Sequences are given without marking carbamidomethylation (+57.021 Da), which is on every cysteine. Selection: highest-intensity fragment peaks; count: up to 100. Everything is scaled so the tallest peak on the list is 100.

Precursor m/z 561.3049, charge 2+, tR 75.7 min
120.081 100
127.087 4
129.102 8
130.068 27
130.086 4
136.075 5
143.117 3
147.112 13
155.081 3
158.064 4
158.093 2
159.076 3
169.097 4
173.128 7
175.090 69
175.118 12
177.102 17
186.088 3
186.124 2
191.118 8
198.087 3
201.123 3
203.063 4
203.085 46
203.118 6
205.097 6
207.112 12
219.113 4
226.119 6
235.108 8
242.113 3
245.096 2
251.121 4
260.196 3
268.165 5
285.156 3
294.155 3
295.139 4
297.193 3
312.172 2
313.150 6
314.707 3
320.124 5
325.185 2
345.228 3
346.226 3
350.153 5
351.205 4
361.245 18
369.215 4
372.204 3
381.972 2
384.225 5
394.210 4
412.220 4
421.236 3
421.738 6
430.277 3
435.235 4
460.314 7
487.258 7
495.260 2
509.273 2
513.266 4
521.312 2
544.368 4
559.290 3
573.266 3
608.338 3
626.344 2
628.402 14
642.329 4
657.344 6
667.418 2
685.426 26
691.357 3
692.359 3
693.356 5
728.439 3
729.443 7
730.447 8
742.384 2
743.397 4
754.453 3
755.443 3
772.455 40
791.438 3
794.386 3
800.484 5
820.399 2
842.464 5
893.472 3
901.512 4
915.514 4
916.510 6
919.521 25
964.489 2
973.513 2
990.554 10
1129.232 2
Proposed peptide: MAFSGPAVTLK, very high, 99%
Formula: C51H84N12O14S; Error: +0.2 ppm; Source protein: 4-hydroxy-4-methyl-2-oxoglutarate aldolase (rraA, Q1LNL1)
Fragment matches:
y1+	147.11
y2+	260.20
y3+	361.25
y4+	460.31
y6+	628.40
y6++	314.71
y7+	685.43
y8+	772.46
y9+	919.52
y10+	990.55
b2+	203.09
b3+	350.15
y1-H2O+	129.10
y1-NH3+	130.09
y7-H2O+	667.42
y8-H2O+	754.45
y9-H2O+	901.51
a2+	175.09
internal GP-CO	127.09
internal GP	155.08
internal PA	169.10
internal VT-CO	173.13
internal AF-CO	191.12
internal VT	201.12
internal FS-CO	207.11
internal AF	219.11
internal GPA	226.12
internal FS	235.11
internal SGP	242.11
internal PAV	268.17
internal SGPA	313.15
internal GPAV	325.19
internal PAVT	369.22
imm. F	120.08

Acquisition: Sample: Cupriavidus metallidurans CH34. Conditions of this sample: medium: Tris-buffered mineral salt medium with sodium gluconate. Protease used: trypsin. The instrument was Orbitrap Exploris 480, and the fragmentation method was HCD.